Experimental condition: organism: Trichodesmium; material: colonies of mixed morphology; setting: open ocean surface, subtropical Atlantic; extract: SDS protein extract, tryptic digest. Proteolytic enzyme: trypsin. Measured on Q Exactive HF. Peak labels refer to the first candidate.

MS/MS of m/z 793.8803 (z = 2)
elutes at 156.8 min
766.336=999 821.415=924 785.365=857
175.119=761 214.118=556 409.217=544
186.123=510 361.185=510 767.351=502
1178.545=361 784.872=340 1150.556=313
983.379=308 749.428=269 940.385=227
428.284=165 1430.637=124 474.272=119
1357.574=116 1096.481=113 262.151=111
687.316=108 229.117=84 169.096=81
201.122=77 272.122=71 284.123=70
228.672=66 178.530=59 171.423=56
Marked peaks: {"766.336": "y7", "821.415": "b7", "785.365": "precursor-NH3++", "175.119": "y1", "214.118": "b2", "409.217": "y3", "186.123": "a2", "361.185": "b3", "1178.545": "b11", "784.872": "precursor-H2O++", "983.379": "y9-NH3", "474.272": "b4", "1096.481": "y10-NH3", "262.151": "y2", "687.316": "y12++"}
Call: NVFLLPDGNGEFSR plus a sodium ion in place of a proton (+21.982 Da), site not determined 0.90